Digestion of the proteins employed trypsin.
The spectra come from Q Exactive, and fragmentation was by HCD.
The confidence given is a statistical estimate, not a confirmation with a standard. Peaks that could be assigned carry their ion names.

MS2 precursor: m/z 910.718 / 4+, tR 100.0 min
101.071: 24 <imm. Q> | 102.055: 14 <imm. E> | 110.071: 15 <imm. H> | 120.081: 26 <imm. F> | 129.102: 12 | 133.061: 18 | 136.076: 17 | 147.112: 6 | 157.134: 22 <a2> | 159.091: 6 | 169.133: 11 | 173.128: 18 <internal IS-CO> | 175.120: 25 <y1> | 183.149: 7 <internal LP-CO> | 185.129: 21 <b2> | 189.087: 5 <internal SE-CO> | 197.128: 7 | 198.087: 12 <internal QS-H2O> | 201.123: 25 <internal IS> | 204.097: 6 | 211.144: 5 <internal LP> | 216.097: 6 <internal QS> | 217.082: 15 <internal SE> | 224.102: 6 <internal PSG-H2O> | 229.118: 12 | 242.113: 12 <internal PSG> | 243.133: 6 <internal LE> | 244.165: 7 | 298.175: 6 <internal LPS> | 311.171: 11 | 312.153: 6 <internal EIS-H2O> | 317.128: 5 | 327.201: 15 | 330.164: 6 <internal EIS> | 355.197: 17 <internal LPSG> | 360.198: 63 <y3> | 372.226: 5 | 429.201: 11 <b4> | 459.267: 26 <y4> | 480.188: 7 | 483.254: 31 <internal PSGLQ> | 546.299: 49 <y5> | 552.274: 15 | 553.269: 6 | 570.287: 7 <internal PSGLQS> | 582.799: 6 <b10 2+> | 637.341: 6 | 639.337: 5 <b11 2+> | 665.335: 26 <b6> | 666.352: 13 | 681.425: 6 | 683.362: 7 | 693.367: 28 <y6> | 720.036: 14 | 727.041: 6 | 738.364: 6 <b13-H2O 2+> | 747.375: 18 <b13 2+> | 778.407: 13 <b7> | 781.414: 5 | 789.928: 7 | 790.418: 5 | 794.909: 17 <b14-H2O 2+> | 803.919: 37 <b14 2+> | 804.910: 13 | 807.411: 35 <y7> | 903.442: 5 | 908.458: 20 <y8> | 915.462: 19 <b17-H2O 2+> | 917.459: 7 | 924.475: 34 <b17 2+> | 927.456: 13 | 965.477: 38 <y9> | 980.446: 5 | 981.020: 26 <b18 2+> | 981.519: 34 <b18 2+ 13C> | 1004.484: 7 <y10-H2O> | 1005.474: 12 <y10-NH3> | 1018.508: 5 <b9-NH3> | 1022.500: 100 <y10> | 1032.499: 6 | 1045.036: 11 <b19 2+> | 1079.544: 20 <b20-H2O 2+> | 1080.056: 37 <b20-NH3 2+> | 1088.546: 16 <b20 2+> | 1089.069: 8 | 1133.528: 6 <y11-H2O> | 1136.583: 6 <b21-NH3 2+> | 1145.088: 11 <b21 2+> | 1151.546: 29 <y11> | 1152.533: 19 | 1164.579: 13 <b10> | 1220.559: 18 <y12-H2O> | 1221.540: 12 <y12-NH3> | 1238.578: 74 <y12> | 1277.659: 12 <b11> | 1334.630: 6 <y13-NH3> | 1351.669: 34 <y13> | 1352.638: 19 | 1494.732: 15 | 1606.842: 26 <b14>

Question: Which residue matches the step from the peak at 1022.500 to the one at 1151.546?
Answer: Measured gap 129.046 versus residue mass 129.043: a match to glutamate (E).

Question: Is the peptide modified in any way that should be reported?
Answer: None.

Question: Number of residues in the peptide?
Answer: A total of 34 residues.

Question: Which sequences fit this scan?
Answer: ALEDVHLKEEISELPSGLQSIISEGGTNFSVGQR
Confidence in the match: 99%

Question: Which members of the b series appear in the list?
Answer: b2, b4, b6, b7, b10, b11, b13, b14, b17, b18, b19, b20 and b21.

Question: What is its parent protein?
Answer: Uncharacterized protein, isoform C (CG10441, X2JAE9), residues 1065 to 1098 (not unique: other genes encoding it, 1).